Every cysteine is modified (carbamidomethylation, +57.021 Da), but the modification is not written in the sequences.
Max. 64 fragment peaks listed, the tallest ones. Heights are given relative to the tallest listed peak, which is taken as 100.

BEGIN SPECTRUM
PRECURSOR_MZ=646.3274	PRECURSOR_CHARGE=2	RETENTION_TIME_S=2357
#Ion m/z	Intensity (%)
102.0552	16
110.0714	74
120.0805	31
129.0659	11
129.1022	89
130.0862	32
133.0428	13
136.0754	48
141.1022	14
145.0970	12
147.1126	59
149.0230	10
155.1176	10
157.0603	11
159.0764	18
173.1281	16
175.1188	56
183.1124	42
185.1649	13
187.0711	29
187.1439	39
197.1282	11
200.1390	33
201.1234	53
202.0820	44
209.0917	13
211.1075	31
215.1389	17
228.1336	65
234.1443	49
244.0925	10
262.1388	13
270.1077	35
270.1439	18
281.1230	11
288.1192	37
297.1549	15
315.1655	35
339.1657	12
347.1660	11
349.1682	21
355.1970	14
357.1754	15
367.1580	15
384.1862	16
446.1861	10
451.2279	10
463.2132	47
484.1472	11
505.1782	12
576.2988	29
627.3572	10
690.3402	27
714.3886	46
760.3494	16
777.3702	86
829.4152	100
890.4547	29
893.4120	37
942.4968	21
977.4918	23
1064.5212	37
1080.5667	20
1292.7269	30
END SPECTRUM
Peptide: INSSLSNLNDSK (confidence 0.99)
PTMs: none
Elemental formula: C52H90N16O22
Theoretical neutral mass: 1290.6416 Da
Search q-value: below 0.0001
Peak annotations: 129.1022 y(1)-H2O, 130.0862 y(1)-NH3, 147.1126 y(1), 200.1390 a(2), 211.1075 b(2)-NH3, 228.1336 b(2), 234.1443 y(2), 297.1549 b(3)-H2O, 315.1655 b(3), 349.1682 y(3), 384.1862 b(4)-H2O, 446.1861 y(4)-NH3, 463.2132 y(4), 576.2988 y(5), 690.3402 y(6), 760.3494 y(7)-NH3, 777.3702 y(7), 890.4547 y(8), 977.4918 y(9), 1064.5212 y(10)

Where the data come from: Taxon: Schistosoma mansoni. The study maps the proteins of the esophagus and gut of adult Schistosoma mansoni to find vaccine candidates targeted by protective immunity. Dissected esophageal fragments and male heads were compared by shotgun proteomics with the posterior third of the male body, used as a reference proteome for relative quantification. Conditions of this sample: material: male posterior third (back end); time: adult, 45 days after mouse infection; sex: male. Proteolysis: trypsin.